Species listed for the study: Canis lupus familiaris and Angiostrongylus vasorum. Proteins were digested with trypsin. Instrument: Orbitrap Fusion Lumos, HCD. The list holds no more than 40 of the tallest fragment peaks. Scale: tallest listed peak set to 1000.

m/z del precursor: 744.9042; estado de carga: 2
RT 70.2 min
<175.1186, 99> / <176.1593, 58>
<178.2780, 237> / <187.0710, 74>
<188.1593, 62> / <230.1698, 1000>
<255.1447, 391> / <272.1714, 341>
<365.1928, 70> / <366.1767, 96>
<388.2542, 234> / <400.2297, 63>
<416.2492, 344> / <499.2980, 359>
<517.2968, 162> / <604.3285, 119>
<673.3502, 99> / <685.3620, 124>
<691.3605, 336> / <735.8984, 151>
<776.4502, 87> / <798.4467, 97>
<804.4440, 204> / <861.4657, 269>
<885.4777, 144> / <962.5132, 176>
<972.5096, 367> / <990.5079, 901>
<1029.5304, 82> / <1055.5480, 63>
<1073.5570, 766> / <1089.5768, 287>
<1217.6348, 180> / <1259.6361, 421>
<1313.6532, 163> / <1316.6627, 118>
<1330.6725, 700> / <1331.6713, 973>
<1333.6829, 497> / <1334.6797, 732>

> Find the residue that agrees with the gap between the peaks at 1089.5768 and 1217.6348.
The two peaks differ by 128.0580; this matches glutamine (Q), residue mass 128.0586.

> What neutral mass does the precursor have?
M = (m/z − 1.00728) × 2 = 1487.794 Da.

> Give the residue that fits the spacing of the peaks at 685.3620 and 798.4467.
The separation is 113.0847, consistent with leucine or isoleucine (L/I) at residue mass 113.0841.

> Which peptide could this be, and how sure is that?
[TMT6plex]-WTSSIGEVQPR
Confidence: 0.99

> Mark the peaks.
175.1186 y1, 272.1714 y2, 400.2297 y3, 499.2980 y4, 685.3620 y6, 798.4467 y7, 885.4777 y8, 972.5096 y9, 1073.5570 y10, 416.2492 b1, 517.2968 b2, 604.3285 b3, 691.3605 b4, 804.4440 b5, 861.4657 b6, 990.5079 b7, 1089.5768 b8, 1217.6348 b9, 255.1447 y2-NH3, 1055.5480 y10-H2O, 673.3502 b4-H2O, 388.2542 a1, 776.4502 a5, 962.5132 a7, 735.8984 parent-H2O²⁺, 187.0710 int(GE), 230.1698 tag ion

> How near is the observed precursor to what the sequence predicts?
The calculated value is m/z 744.9040, and the resulting error is +0.2 ppm.

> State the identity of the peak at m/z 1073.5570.
Peak m/z 1073.5570 -> y10: the last 10 residues (TSSIGEVQPR), charge 1+.

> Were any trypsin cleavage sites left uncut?
Zero missed sites.

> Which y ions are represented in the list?
y1, y2, y3, y4, y6, y7, y8, y9 and y10.